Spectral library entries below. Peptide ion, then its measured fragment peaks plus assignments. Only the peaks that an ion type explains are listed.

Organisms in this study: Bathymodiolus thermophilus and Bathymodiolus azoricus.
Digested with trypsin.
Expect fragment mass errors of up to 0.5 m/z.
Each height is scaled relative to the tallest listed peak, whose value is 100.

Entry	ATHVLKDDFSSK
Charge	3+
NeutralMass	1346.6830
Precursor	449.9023
Peak m/z   Abund      label
440.54     100        b8^2
431.97     85         b8-H2O^2
392.74     60         y10^3
588.36     25         y10^2
413.80     16         y7^2
519.95     12         y9^2
401.40     9          b11^3
470.27     8          y8^2
468.28     7          y4
698.31     6          y6
522.32     3          b5
Posterior probability: 99%

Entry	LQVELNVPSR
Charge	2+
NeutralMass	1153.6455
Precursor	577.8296
Peak m/z   Abund      label
913.53     100        y8
359.30     74         y3
814.47     41         y7
796.42     38         b7
565.40     26         b5-H2O
779.38     23         b7-NH3
569.14     19         prec-H2O^2
685.59     18         y6
242.17     18         b2
572.43     15         y5
458.42     11         y4
341.22     11         b3
815.54     9          y7 iso1
914.53     7          y8 iso1
470.29     5          b4
225.07     4          b2-NH3
Posterior probability: 99%

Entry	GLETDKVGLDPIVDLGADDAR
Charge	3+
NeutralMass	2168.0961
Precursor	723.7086
Peak m/z   Abund      label
783.63     100        b15^2
604.34     99         y6
669.63     40         b13^2
832.34     37         y8
812.17     36         b16^2
571.52     32         y11^2
847.70     31         b17^2
714.27     25         y14^2
838.73     24         b17-H2O^2
931.49     22         y9
547.35     21         y5
1028.55    18         b10
476.30     16         y4
774.45     16         b15-H2O^2
605.30     13         y6 iso1
962.48     12         b19^2
913.41     12         b9 or y9-H2O
619.85     12         b12^2 or y12-H2O^2
998.15     11         b20^2
1000.45    11         y19^2
717.43     11         y7
905.18     10         b18^2
833.35     10         y8 iso1
743.41     7          b7
246.25     7          y2
935.49     6          y18^2
628.79     6          y12^2
Posterior probability: 99%

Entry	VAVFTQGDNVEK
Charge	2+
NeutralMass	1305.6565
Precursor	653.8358
Peak m/z   Abund      label
644.74     100        prec-H2O^2
1037.44    70         y9
890.39     59         y8
789.38     32         y7
568.91     32         y10^2
559.91     31         y10-H2O^2
1160.38    17         b11
1136.61    15         y10
628.36     13         b6-H2O
489.36     12         y4
1031.43    11         b10
604.42     11         y5 or y11^2
500.27     9          b5-H2O
270.09     8          b3
818.47     8          b8
389.29     7          a4
661.43     7          y6
1038.48    7          y9 iso1
375.34     7          y3
519.33     7          y9^2
629.54     6          b6-H2O iso1
417.22     6          b4
276.32     6          y2
586.37     6          y5-H2O
1019.45    6          y9-H2O
518.27     5          b5
891.50     5          y8 iso1
1161.46    4          b11 iso1
1143.46    4          b11-NH3
Posterior probability: 99%

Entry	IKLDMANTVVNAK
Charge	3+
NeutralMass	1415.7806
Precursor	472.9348
Peak m/z   Abund      label
431.26     100        y4
579.43     91         y11-H2O^2
364.38     46         y7-H2O^2
493.82     43         b9^2
672.38     36         b6
530.40     34         y5
444.27     28         b8^2
484.83     26         b9-H2O^2
643.50     21         y12-H2O^2
467.08     19         prec-H2O^3
786.45     17         b7
242.16     13         b2
601.37     11         b5
435.38     11         b8-H2O^2 or y12^3
336.80     11         b6^2
588.32     10         y11^2
745.44     9          y7
531.41     9          y5 iso1
373.30     9          y7^2
432.14     9          y4 iso1
673.48     8          b6 iso1
887.33     6          b8
200.08     6          y2-H2O
Posterior probability: 99%

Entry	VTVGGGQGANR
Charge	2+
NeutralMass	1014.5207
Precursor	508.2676
Peak m/z   Abund      label
408.41     100        y9^2
716.43     74         y8
499.60     63         prec-H2O^2
815.39     35         y9
659.39     28         y7
602.41     17         y6
417.37     16         y4
717.39     13         y8 iso1
458.92     12         y10^2
816.46     8          y9 iso1
289.26     8          y2
709.48     6          b9-H2O
599.47     6          b7
357.22     6          b4
201.14     5          b2
660.39     4          y7 iso1
360.28     4          y3
841.56     2          b10
183.15     2          b2-H2O
414.44     2          b5
453.25     2          b6-H2O
Posterior probability: 99%